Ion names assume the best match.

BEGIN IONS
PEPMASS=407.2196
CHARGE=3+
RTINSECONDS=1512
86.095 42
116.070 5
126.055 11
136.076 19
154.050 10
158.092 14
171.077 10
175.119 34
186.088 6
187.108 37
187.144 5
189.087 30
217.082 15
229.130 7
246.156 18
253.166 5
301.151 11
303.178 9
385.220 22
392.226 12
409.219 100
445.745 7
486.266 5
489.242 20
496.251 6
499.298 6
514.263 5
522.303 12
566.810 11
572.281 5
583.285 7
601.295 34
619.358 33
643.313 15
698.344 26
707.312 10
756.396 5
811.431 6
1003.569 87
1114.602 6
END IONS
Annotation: {"175.119": "y1 +R", "246.156": "y2 +A", "409.219": "y3 +Y", "522.303": "y4 +L", "619.358": "y5 +P", "445.745": "y7++ +RD", "1003.569": "y8 +L", "566.810": "y9++ +E", "217.082": "b2 +SE", "486.266": "b4 +LR", "601.295": "b5 +D", "301.151": "b5++", "698.344": "b6 +P", "811.431": "b7 +L", "158.092": "y1-NH3", "229.130": "y2-NH3", "1114.602": "y9-H2O", "583.285": "b5-H2O", "514.263": "b9-H2O++", "189.087": "a2", "385.220": "int. LRD", "86.095": "Imm-L/I", "136.076": "Imm-Y"}
Shortlist:
  SELRDPLYAR	almost certain
Modifications: none; Chemical formula: C53H86N16O17; Precursor mass error: +1.1 ppm; Bonds covered: 9 of 9

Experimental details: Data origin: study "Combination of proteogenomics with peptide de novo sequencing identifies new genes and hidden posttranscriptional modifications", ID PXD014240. The sample under study is from Sordaria macrospora. Conditions of this sample: strain: R19027 (wild type); genotype: wild type; genome: PRJNA391581; material: mycelium; time: 7 days; medium: BMM liquid medium; method: trypsin digestion, pH 8. Digestion: trypsin.